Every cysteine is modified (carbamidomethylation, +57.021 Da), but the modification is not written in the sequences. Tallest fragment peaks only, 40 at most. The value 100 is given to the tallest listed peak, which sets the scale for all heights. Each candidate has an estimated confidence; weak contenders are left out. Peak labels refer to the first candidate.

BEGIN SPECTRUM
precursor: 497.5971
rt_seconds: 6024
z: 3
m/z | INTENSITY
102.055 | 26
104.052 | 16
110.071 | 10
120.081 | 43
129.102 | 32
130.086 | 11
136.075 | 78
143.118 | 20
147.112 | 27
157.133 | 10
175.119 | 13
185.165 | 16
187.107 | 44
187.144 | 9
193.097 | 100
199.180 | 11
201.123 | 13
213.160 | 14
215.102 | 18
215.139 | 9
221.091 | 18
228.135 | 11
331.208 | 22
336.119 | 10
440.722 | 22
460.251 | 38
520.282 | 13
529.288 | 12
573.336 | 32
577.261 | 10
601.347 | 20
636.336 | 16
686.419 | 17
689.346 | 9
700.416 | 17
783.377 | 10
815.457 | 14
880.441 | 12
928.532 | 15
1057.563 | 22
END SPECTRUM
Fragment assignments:
mz,ion
175.119,y1
331.208,y3
460.251,y4
573.336,y5
686.419,y6
815.457,y7
228.135,b2
577.261,b5
102.055,Imm-E
120.081,Imm-F
Proposed sequence: VQSDFVELLEGVR (confidence 0.99)
PTMs: none
Chemical formula: C66H107N17O22
Calculated monoisotopic mass: 1489.7777 Da
Backbone bonds with an ion: 8 of 12
Protein: Phosphoribosylamine--glycine ligase (purD, A0A414KYW1)
Protein positions: 305-317
Measured neutral mass: 1489.769 Da
Probable co-eluting peptide: GYDVEDIVHAFVK, 3+, precursor 497.92. Ions: y1 147.112, b2 221.091, b3 336.119, y5 601.347, y6 700.416, y9 1057.563

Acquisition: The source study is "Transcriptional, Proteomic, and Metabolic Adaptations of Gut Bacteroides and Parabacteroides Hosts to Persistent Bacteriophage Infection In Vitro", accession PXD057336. The digest was prepared with trypsin. The mass spectrometer used was Orbitrap Exploris 480, with HCD as the fragmentation method.